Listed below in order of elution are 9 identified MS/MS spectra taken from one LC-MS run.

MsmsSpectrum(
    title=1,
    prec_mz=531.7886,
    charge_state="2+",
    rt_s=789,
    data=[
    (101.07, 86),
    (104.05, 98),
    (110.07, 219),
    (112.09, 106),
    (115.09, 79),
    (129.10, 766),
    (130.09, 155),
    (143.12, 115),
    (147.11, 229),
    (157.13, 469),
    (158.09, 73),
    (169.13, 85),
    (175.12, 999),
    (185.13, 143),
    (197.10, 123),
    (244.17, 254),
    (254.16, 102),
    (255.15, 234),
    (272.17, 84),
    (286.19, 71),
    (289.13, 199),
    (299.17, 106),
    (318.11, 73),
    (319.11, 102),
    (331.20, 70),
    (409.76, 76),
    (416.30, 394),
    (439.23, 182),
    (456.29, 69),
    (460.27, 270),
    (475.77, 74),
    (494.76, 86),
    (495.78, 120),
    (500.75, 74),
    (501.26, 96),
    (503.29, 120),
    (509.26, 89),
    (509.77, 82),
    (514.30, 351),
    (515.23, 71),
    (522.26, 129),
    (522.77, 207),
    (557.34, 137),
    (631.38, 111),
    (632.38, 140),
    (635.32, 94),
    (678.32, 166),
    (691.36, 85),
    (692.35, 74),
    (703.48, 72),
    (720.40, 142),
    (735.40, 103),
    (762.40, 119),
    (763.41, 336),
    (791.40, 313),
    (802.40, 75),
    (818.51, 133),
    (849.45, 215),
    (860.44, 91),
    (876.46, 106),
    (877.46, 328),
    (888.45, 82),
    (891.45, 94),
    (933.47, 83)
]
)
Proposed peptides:
* GREYTALPR - 99%
Ion assignments:
| m/z | ion |
|---|---|
| 175.12 | y1 |
| 272.17 | y2 |
| 456.29 | y4 |
| 557.34 | y5 |
| 720.40 | y6 |
| 849.45 | y7 |
| 678.32 | b6 |
| 791.40 | b7 |
| 888.45 | b8 |
| 158.09 | y1-NH3 |
| 254.16 | y2-H2O |
| 255.15 | y2-NH3 |
| 494.76 | y8-NH3++ |
| 197.10 | b2-NH3 |
| 763.41 | a7 |
| 112.09 | imm(R-NH3) |

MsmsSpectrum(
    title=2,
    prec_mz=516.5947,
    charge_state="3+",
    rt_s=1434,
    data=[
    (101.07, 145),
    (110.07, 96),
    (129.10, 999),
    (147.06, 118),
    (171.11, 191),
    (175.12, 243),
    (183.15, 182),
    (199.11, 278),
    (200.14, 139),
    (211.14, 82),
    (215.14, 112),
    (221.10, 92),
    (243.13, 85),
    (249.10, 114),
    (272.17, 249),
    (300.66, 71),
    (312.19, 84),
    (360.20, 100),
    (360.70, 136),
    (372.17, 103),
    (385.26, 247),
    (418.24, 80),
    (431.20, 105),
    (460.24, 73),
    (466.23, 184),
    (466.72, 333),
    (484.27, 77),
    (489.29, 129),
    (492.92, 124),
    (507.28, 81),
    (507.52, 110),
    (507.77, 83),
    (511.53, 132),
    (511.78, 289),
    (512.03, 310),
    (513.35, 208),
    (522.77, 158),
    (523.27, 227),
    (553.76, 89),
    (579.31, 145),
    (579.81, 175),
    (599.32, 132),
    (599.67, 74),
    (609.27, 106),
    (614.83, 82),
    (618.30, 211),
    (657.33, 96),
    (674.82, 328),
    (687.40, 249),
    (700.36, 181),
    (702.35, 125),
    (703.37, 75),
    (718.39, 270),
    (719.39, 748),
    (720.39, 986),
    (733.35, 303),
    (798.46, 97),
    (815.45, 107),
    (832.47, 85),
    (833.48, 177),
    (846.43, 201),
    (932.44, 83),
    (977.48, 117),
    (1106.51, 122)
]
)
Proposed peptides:
* AKLEEMLDEAKDR - 99%
Ion assignments:
| m/z | ion |
|---|---|
| 175.12 | y1 |
| 418.24 | y3 |
| 489.29 | y4 |
| 733.35 | y6 |
| 846.43 | y7 |
| 977.48 | y8 |
| 1106.51 | y9 |
| 553.76 | y9++ |
| 674.82 | y11++ |
| 492.92 | y12+++ |
| 200.14 | b2 |
| 702.35 | b6 |
| 300.66 | y5-H2O++ |
| 609.27 | y10-H2O++ |

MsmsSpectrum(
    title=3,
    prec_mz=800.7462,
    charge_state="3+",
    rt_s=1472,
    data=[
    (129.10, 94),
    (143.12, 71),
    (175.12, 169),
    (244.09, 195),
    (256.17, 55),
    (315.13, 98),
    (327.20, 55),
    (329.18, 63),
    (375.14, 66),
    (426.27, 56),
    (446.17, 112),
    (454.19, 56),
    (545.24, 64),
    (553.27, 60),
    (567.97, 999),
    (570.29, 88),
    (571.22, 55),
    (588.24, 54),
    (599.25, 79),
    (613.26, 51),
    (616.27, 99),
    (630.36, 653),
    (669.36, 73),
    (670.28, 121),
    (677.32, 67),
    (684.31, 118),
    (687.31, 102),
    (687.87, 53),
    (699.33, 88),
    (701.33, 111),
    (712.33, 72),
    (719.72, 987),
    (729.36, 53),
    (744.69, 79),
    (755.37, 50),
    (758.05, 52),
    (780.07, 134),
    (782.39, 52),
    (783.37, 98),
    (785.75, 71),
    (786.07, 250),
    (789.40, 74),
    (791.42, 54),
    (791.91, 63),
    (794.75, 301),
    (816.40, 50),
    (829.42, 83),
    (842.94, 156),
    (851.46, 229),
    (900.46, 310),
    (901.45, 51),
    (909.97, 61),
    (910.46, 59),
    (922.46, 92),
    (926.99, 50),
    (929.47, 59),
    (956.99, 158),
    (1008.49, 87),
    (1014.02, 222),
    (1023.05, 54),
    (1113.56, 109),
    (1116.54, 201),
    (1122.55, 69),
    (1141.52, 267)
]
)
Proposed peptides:
* AGDLNIDGNRDVTLIRETNGTR - 90%
Ion assignments:
| m/z | ion |
|---|---|
| 175.12 | y1 |
| 677.32 | y6 |
| 630.36 | y11++ |
| 687.87 | y12++ |
| 851.46 | y15++ |
| 719.72 | y19+++ |
| 244.09 | b3 |
| 699.33 | b7 |
| 1141.52 | b11 |
| 926.99 | b17++ |
| 1113.56 | b21++ |
| 816.40 | y7-NH3 |
| 929.47 | y8-NH3 |
| 842.94 | y15-NH3++ |
| 900.46 | y16-NH3++ |
| 956.99 | y17-NH3++ |
| 1014.02 | y18-NH3++ |
| 454.19 | b5-NH3 |
| 1008.49 | b10-H2O |
| 794.75 | precursor-H2O+++ |

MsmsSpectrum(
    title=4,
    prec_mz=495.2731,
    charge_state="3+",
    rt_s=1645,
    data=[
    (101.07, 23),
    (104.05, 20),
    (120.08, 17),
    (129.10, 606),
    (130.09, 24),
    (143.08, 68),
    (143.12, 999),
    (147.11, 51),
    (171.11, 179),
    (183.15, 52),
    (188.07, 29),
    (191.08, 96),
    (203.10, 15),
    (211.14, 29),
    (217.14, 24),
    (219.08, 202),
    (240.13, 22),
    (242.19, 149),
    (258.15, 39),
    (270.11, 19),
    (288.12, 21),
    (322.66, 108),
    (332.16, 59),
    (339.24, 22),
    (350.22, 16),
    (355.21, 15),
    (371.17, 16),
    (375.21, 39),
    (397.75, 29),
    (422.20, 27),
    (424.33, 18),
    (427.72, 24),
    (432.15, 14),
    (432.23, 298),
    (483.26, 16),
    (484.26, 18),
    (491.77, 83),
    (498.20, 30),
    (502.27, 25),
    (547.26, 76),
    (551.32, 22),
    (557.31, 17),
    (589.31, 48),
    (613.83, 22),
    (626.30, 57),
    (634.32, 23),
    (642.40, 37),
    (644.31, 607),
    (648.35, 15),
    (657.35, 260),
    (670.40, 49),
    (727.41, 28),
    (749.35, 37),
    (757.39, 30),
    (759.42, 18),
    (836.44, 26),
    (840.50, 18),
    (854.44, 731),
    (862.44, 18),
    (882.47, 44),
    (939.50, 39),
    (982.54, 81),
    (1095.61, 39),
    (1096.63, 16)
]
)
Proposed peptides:
* GISMLKPIPDGPMK - 99%
Ion assignments:
| m/z | ion |
|---|---|
| 147.11 | y1 |
| 375.21 | y3 |
| 432.23 | y4 |
| 547.26 | y5 |
| 644.31 | y6 |
| 322.66 | y6++ |
| 757.39 | y7 |
| 854.44 | y8 |
| 427.72 | y8++ |
| 982.54 | y9 |
| 491.77 | y9++ |
| 613.83 | y11++ |
| 657.35 | y12++ |
| 171.11 | b2 |
| 258.15 | b3 |
| 502.27 | b5 |
| 727.41 | b7 |
| 840.50 | b8 |
| 129.10 | y1-H2O |
| 130.09 | y1-NH3 |
| 626.30 | y6-H2O |
| 836.44 | y8-H2O |
| 483.26 | y9-NH3++ |
| 648.35 | y12-H2O++ |
| 240.13 | b3-H2O |
| 371.17 | b4-H2O |
| 484.26 | b5-H2O |
| 355.21 | b7-H2O++ |
| 143.12 | a2 |
| 183.15 | int. PI-CO |
| 191.08 | int. SM-CO |
| 211.14 | int. PI |
| 219.08 | int. SM |
| 242.19 | int. LK |
| 270.11 | int. PDG |
| 332.16 | int. ISM |
| 339.24 | int. LKP |
| 498.20 | int. PDGPM |
| 104.05 | imm(M) |

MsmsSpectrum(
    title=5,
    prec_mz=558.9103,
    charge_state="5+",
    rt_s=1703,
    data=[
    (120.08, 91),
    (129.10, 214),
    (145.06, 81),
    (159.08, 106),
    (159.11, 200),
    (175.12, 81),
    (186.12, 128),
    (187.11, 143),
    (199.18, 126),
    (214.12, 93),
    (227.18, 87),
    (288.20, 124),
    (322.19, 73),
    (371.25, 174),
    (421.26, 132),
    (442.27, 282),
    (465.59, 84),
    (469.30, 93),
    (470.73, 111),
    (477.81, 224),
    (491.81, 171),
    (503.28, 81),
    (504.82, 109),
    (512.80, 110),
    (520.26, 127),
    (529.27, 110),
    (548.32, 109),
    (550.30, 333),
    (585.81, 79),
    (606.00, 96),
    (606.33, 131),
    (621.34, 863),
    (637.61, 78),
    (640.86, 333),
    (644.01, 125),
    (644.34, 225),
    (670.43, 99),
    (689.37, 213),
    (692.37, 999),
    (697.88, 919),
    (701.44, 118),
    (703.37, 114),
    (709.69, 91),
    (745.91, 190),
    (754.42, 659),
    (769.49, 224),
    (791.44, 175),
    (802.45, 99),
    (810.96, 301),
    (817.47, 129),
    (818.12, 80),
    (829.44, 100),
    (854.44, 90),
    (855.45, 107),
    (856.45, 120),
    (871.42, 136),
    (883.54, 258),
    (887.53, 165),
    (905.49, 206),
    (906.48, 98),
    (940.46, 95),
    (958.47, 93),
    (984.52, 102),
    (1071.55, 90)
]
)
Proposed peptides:
* VSGPSGSRDLTIIINGQAHSVKVERIG - 90%
Ion assignments:
| m/z | ion |
|---|---|
| 701.44 | y6 |
| 887.53 | y8 |
| 512.80 | y9++ |
| 548.32 | y10++ |
| 640.86 | y12++ |
| 697.88 | y13++ |
| 465.59 | y13+++ |
| 754.42 | y14++ |
| 503.28 | y14+++ |
| 810.96 | y15++ |
| 187.11 | b2 |
| 529.27 | b11++ |
| 585.81 | b12++ |
| 689.37 | y13-NH3++ |
| 745.91 | y14-NH3++ |
| 802.45 | y15-NH3++ |
| 520.26 | b11-H2O++ |
| 159.11 | a2 |
Another precursor seems to contribute: KKGVLSGVNVAAEVFR [z=3] - y1 175.12, y2 322.19, y3 421.26, y4 550.30, y5 621.34, b7 670.43, y6 692.37, b8 769.49, y7 791.44, b9 883.54, y8 905.49

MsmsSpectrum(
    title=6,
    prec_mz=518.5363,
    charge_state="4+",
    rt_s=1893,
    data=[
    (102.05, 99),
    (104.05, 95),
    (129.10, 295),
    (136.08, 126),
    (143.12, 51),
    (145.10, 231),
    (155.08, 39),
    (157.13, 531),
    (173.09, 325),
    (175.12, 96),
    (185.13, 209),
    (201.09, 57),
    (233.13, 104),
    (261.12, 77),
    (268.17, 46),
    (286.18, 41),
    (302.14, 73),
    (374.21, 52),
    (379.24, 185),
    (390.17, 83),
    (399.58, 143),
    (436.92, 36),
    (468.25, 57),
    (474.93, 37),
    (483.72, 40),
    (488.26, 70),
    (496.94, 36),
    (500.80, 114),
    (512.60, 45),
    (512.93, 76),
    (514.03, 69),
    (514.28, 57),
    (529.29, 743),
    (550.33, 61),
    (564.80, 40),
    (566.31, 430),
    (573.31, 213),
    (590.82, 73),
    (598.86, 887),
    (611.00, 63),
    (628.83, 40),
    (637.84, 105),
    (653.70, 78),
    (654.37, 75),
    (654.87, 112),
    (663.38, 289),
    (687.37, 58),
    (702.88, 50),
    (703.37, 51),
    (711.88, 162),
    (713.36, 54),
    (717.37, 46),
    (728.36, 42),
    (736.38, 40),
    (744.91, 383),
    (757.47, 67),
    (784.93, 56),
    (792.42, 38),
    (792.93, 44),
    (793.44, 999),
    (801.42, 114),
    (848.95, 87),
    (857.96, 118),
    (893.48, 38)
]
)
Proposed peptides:
* ALTAEPYEPVKDLAERLR - 99%
Ion assignments:
| m/z | ion |
|---|---|
| 175.12 | y1 |
| 757.47 | y6 |
| 379.24 | y6++ |
| 500.80 | y8++ |
| 550.33 | y9++ |
| 598.86 | y10++ |
| 399.58 | y10+++ |
| 663.38 | y11++ |
| 744.91 | y12++ |
| 496.94 | y12+++ |
| 793.44 | y13++ |
| 529.29 | y13+++ |
| 857.96 | y14++ |
| 893.48 | y15++ |
| 185.13 | b2 |
| 286.18 | b3 |
| 654.37 | y11-H2O++ |
| 654.87 | y11-NH3++ |
| 784.93 | y13-NH3++ |
| 848.95 | y14-H2O++ |
| 268.17 | b3-H2O |
| 468.25 | b5-H2O |
| 728.36 | b7-H2O |
| 157.13 | a2 |
| 514.03 | precursor-H2O++++ |
| 145.10 | int. TA-CO |
| 155.08 | int. TA-H2O |
| 173.09 | int. TA |
| 201.09 | int. AE |
| 233.13 | int. PY-CO |
| 261.12 | int. PY |
| 302.14 | int. TAE |
| 390.17 | int. EPY |
| 102.05 | imm(E) |
| 136.08 | imm(Y) |
| 514.28 | precursor-H2O++++ isotope |

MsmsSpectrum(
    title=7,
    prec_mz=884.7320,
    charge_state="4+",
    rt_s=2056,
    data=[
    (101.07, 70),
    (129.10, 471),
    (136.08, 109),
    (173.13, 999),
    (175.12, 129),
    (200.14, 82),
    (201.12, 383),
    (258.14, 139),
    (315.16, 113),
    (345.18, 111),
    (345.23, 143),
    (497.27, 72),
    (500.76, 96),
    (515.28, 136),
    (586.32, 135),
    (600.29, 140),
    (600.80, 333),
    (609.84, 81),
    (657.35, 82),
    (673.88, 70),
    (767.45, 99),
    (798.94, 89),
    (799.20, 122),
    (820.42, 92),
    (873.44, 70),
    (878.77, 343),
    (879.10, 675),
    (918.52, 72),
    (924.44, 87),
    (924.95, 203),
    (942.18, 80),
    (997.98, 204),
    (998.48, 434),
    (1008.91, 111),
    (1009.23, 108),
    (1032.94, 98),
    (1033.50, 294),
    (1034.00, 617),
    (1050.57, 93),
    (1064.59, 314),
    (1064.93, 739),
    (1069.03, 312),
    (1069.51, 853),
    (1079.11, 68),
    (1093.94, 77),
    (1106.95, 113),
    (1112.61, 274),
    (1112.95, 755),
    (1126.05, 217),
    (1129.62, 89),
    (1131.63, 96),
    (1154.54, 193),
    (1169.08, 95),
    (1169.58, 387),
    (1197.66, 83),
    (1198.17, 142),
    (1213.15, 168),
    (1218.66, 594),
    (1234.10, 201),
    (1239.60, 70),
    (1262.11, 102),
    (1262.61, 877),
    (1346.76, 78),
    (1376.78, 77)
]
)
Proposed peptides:
* TVGSPASLAGTSLHTGQPVTLTLKPAPADFGIKFR - 90%
Ion assignments:
| m/z | ion |
|---|---|
| 175.12 | y1 |
| 767.45 | y6 |
| 1050.57 | y9 |
| 1218.66 | y11 |
| 609.84 | y11++ |
| 1346.76 | y12 |
| 673.88 | y12++ |
| 1197.66 | y22++ |
| 1376.78 | y26++ |
| 1064.59 | y31+++ |
| 1112.61 | y33+++ |
| 201.12 | b2 |
| 258.14 | b3 |
| 345.18 | b4 |
| 600.29 | b7 |
| 173.13 | a2 |
| 497.27 | int. PASLAG |
| 101.07 | imm(Q) |
| 1064.93 | y31+++ isotope |
| 1112.95 | y33+++ isotope |
| 1198.17 | y22++ isotope |
Another precursor seems to contribute: KGESLAAFQQIYDAEYGYRDVAR [z=3] - b3 315.16, y3 345.23, b5 515.28, b6 586.32, b7 657.35

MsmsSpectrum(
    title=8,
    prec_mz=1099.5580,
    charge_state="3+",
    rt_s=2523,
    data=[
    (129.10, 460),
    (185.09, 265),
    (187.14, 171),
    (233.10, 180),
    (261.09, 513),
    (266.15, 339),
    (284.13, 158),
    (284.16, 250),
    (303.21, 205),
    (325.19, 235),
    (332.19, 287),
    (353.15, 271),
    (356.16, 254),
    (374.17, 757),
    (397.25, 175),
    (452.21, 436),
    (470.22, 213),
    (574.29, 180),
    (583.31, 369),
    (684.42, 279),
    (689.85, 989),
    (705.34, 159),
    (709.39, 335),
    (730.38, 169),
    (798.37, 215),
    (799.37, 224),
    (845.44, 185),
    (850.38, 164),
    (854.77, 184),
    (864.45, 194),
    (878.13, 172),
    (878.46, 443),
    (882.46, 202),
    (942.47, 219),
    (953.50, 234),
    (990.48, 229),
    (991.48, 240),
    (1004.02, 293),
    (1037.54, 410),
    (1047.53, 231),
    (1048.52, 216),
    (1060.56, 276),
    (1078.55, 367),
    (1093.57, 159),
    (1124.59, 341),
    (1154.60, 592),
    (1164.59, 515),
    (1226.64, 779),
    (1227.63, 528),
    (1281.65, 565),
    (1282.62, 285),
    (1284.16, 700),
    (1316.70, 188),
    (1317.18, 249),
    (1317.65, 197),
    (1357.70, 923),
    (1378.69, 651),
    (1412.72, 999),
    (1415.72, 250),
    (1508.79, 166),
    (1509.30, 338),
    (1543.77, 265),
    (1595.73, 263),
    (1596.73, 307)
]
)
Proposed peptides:
* ADPSVLFDGFQLTGLNNVSYREVEQVDRK - 90%
Ion assignments:
| m/z | ion |
|---|---|
| 303.21 | y2 |
| 953.50 | y16++ |
| 1004.02 | y17++ |
| 1060.56 | y18++ |
| 1124.59 | y19++ |
| 1226.64 | y21++ |
| 1284.16 | y22++ |
| 1357.70 | y23++ |
| 1037.54 | y27+++ |
| 284.13 | b3 |
| 470.22 | b5 |
| 583.31 | b6 |
| 730.38 | b7 |
| 129.10 | y1-H2O |
| 353.15 | b4-H2O |
| 452.21 | b5-H2O |
| 1543.77 | b15-H2O |
| 1317.65 | b24-H2O++ |
| 1093.57 | precursor-H2O+++ |
| 266.15 | int. PSV-H2O |
| 284.16 | int. PSV |
| 397.25 | int. PSVL |

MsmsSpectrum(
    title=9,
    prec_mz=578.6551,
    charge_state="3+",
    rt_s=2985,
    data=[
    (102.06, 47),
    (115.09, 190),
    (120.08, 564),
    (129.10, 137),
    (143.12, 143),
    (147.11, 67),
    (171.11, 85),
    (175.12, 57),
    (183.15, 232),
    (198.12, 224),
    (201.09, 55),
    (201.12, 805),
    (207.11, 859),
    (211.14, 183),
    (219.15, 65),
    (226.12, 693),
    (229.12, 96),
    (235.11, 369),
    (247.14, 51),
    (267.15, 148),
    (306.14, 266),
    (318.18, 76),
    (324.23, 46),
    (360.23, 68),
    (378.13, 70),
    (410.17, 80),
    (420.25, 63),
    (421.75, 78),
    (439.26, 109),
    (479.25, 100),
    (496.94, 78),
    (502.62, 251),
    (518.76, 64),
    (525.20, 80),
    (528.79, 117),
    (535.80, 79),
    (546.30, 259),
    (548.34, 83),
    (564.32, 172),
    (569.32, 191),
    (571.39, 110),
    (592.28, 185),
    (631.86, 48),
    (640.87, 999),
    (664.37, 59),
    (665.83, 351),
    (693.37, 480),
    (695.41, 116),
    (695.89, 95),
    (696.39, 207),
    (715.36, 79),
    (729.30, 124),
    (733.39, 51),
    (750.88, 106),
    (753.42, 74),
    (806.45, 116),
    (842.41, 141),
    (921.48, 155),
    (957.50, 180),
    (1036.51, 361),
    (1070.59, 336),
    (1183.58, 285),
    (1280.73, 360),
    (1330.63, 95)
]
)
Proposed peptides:
* DLPQPILDFFKTATK - 99%
Ion assignments:
| m/z | ion |
|---|---|
| 147.11 | y1 |
| 420.25 | y4 |
| 548.34 | y5 |
| 695.41 | y6 |
| 957.50 | y8 |
| 479.25 | y8++ |
| 1070.59 | y9 |
| 535.80 | y9++ |
| 1280.73 | y11 |
| 640.87 | y11++ |
| 753.42 | y13++ |
| 502.62 | y13+++ |
| 229.12 | b2 |
| 664.37 | b6 |
| 129.10 | y1-H2O |
| 631.86 | y11-H2O++ |
| 695.89 | y12-H2O++ |
| 696.39 | y12-NH3++ |
| 201.12 | a2 |
| 324.23 | int. PIL |
| 410.17 | int. DFF |
| 439.26 | int. PILD |
| 733.39 | int. PILDFF |
| 120.08 | imm(F) |
Another precursor seems to contribute: SFAVFFDDIFGEGKR [z=3] - y1 175.12, b2 235.11, b3 306.14, y3 360.23, y5 546.30, y6 693.37, y7 806.45, y8 921.48, y9 1036.51, y10 1183.58

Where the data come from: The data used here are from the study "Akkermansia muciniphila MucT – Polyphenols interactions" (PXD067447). Taxonomy: Akkermansia muciniphila ATCC BAA-835. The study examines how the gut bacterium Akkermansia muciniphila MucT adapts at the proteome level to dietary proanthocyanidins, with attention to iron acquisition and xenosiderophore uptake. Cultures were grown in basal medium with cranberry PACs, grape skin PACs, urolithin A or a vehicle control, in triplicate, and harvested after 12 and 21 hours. Conditions of this sample: strain: MucT (ATCC BAA-835); material: cells; medium: basal medium; treatment: vehicle control; time: 12 h. Enzymatic digestion was performed using trypsin. Instrument and fragmentation method: Orbitrap Exploris 480, HCD.